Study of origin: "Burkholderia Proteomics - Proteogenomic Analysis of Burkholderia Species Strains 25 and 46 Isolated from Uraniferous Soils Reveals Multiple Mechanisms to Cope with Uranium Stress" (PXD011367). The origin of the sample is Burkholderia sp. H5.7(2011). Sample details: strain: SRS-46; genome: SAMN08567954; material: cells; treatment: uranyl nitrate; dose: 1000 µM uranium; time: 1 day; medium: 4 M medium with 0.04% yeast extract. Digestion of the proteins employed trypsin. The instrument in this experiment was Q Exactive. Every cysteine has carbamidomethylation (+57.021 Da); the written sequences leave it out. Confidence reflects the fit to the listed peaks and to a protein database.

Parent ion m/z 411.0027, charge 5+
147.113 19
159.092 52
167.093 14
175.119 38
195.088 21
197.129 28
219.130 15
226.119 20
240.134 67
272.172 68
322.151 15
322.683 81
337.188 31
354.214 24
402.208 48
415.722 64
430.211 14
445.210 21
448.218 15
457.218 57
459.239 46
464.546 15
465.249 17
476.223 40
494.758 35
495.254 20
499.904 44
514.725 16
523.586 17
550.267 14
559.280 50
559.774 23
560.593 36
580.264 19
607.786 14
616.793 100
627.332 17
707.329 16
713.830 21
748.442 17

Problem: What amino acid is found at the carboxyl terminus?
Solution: Residue: arginine (R).

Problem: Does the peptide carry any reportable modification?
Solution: Modifications to report: none.

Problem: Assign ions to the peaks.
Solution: 159.092 = W immonium, 167.093 = int. GH-CO, 175.119 = y_1, 195.088 = int. GH, 226.119 = int. PQ, 240.134 = b_2-H2O, 322.683 = y_5(2+), 337.188 = b_3-H2O, 354.214 = int. KPQ, 415.722 = y_6(2+), 457.218 = y_11(3+), 459.239 = y_7(2+), 465.249 = b_4-H2O, 476.223 = y_12(3+), 494.758 = y_8(2+), 499.904 = y_13(3+), 523.586 = y_14(3+), 559.280 = y_9(2+), 607.786 = y_10-H2O(2+), 616.793 = y_10(2+), 627.332 = y_5-NH3, 713.830 = y_12(2+)

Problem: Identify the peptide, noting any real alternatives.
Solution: EKPQAAGHDEASWAQNRR
ID confidence: secure, 99%

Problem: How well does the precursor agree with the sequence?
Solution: Taking 411.0019 as the calculated m/z, the error equals +2.1 ppm.

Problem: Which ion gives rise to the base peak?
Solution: m/z 616.793 represents y_10(2+), namely the last 10 residues (DEASWAQNRR), charge 2+.